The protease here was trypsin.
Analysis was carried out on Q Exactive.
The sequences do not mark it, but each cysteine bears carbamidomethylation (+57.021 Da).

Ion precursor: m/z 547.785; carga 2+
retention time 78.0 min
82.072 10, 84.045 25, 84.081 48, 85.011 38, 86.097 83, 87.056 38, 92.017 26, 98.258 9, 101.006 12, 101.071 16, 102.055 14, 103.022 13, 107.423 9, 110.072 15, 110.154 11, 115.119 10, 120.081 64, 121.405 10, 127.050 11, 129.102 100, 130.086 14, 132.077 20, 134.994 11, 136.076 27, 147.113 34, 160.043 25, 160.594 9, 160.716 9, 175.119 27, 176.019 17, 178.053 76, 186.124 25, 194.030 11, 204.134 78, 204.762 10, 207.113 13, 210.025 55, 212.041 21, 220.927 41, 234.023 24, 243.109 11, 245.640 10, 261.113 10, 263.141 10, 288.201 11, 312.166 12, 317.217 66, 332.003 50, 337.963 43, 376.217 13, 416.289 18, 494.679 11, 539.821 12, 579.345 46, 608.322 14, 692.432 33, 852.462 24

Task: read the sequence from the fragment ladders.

A precursor at m/z 547.785 with charge 2+ means a neutral mass of 1093.555 Da.

y-ion ladder, read starting at the C-terminus, from H2O plus a proton (19.018):
y1 147.113: +128.095 = K
y2 204.134: +57.021 = G
y3 317.217: +113.083 = L/I
y4 416.289: +99.072 = V
y5 579.345: +163.056 = Y
y6 692.432: +113.087 = L/I
y7 852.462: +160.030 = C(+57.02)
MH+ exceeds the last y ion by 242.10, corresponding to a gap that fits N + Q (order open)

Partial sequence: [gap 242.10]CLYVLGK. Mass does not tell L from I, so L stands for either.

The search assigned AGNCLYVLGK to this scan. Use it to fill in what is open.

AGN weighs 242.102, for the gap of 242.10.
Total: 1093.559 Da calculated, 1093.555 Da from the precursor.

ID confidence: 99%
Explained peaks: y1 at 147.113 | y2 at 204.134 | y3 at 317.217 | y4 at 416.289 | y5 at 579.345 | y6 at 692.432 | y7 at 852.462 | b3 at 243.109 | y1-H2O at 129.102 | y1-NH3 at 130.086 | y2-H2O at 186.124 | a2 at 101.071 | K-NH3 immonium at 84.081 | L/I immonium at 86.097 | N immonium at 87.056 | Y immonium at 136.076